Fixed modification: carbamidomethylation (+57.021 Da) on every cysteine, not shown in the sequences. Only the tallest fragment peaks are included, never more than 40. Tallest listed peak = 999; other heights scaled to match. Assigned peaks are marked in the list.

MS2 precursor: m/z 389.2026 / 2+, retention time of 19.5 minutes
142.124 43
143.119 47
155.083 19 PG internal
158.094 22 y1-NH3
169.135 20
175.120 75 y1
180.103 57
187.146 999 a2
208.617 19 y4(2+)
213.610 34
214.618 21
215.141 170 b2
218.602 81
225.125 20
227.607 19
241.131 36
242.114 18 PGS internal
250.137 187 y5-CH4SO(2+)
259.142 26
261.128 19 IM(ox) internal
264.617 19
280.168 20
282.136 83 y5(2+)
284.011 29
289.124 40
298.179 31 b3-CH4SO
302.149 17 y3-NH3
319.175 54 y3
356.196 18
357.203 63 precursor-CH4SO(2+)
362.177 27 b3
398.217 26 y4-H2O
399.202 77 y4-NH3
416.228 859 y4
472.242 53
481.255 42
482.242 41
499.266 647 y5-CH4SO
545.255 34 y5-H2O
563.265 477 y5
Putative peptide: TIM(ox)PGSR
Conf.: 95%
Calculated monoisotopic mass: 776.3851 Da; Cleavages seen: 4 of 6; Protein match: Four and a half LIM domains protein 5 (FHL5, Q5TD97); Location: 108-114; Protein's organism: Homo sapiens; Residues whose order the peaks leave open: T1-I2, G5-S6

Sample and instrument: This one is from Homo sapiens. Digestion: trypsin. Fragment ions were generated by HCD.